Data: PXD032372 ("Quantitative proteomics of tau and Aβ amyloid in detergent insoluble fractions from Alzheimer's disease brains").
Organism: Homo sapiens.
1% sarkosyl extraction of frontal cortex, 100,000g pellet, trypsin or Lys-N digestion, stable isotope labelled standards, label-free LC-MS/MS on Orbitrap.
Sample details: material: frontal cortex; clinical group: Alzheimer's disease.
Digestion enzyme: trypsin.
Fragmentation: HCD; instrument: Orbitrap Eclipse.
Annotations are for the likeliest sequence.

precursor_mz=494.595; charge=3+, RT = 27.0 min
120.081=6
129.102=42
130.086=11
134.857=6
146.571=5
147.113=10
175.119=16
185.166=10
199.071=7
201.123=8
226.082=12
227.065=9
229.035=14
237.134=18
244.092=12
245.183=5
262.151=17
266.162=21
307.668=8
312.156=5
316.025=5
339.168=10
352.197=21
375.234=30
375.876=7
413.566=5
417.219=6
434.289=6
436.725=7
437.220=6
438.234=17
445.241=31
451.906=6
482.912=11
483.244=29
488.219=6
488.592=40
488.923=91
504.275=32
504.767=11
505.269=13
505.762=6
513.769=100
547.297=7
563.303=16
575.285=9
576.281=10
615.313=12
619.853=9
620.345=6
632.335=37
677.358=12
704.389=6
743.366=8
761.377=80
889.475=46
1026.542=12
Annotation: 175.12 y1; 262.15 y2; 375.23 y3; 504.28 y4; 632.34 y5; 761.38 y6; 889.48 y7; 445.24 y7++; 513.77 y8++; 563.30 y9++; 413.57 y10+++; 677.36 y11++; 451.91 y11+++; 244.09 b2; 615.31 y5-NH3; 307.67 y5-H2O++; 743.37 y6-H2O; 436.73 y7-NH3++; 504.77 y8-H2O++; 226.08 b2-H2O; 227.07 b2-NH3; 339.17 b3-H2O; 438.23 b4-H2O; 576.28 b5-NH3; 352.20 b6-H2O++; 488.59 precursor-H2O+++; 488.92 precursor-NH3+++; 201.12 int(LS); 237.13 int(VH); 266.16 int(HK); 505.27 y8-H2O++ isotope
Best candidate: QDLVHKEQELSR
Probability correct: 0.99
Bond coverage: 11 of 11
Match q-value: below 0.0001
Species: Homo sapiens
Observed mass: 1480.763 Da
Residues the ladder does not order: none